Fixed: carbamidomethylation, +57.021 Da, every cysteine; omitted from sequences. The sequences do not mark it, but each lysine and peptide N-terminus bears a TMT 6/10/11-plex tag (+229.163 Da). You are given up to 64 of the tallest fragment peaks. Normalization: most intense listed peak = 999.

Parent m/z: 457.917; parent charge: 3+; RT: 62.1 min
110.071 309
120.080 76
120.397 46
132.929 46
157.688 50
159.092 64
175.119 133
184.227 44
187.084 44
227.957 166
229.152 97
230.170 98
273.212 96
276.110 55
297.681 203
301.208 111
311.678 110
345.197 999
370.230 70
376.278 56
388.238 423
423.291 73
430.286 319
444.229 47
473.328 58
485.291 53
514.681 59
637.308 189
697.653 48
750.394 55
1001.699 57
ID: ASPHIWFER (prob. 99%)
Elemental formula: C62[13C]4H95N16[15N]O15; Monoisotopic mass: 1370.7298 Da; Intensity explained: 43%; Bond coverage: 6 of 8; Observed mass: 1370.729 Da
Ions assigned:
* 175.119 = y1 +R
* 637.308 = y4 +WFE
* 750.394 = y5 +I
* 444.229 = y6++ +H
* 301.208 = b1 +A
* 388.238 = b2 +S
* 485.291 = b3 +P
* 311.678 = b4++ +H
* 370.230 = b2-H2O
* 273.212 = a1
* 110.071 = imm(H)
* 120.080 = imm(F)
* 159.092 = imm(W)
* 230.170 = tag ion

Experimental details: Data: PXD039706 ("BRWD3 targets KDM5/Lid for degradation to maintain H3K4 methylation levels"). The sample is from Drosophila melanogaster. Recorded for this sample: material: embryos; time: 18-24 h after egg laying; extract: anti-HA immunoprecipitation; mixed conditions: BRWD3-HA IP and Oregon-R control IP, 3 replicates each. Digested with trypsin. Setup: Orbitrap Fusion, HCD.